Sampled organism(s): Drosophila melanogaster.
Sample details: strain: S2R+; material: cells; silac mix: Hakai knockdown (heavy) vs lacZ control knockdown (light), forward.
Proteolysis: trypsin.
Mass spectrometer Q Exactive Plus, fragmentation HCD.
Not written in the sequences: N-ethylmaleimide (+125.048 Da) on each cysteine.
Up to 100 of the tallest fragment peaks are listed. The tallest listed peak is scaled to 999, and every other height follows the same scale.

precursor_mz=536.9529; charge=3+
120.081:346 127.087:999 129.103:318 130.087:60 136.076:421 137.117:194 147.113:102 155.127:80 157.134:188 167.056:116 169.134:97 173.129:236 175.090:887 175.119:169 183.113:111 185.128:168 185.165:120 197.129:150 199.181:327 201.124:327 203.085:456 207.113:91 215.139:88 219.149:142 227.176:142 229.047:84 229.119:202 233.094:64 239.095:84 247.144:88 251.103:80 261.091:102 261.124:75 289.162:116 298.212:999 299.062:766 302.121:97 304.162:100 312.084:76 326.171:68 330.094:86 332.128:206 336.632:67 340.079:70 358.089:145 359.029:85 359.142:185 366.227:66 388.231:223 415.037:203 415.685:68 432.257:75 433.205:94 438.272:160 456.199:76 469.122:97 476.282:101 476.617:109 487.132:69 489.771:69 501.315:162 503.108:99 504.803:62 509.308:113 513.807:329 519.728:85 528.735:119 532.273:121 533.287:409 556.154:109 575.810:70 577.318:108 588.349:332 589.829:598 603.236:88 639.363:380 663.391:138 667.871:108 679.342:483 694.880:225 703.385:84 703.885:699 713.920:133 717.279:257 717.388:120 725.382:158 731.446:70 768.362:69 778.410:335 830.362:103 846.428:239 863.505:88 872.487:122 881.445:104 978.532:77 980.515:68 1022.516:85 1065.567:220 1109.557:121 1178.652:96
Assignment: AMEVLSDTVNK(+8)DLR(+10) (confidence 99%)
Modified residues: a heavy SILAC label on K11 and a heavy SILAC label on R14; Formula: C54[13C]12H115N13[15N]6O24S; Theoretical neutral mass: 1607.8308 Da; Precursor error: +3.8 ppm; Explained intensity: 31%; Cleavages seen: 9 of 13; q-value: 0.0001; Residues whose order the peaks leave open: A1-M2, T8-V9, N10-D12
Peak annotations: 185.128 -> y1, 298.212 -> y2, 663.391 -> y5, 863.505 -> y7, 432.257 -> y7(2+), 978.532 -> y8, 489.771 -> y8(2+), 1065.567 -> y9, 533.287 -> y9(2+), 1178.652 -> y10, 589.829 -> y10(2+), 639.363 -> y11(2+), 703.885 -> y12(2+), 203.085 -> b2, 332.128 -> b3, 694.880 -> y12-H2O(2+), 175.090 -> a2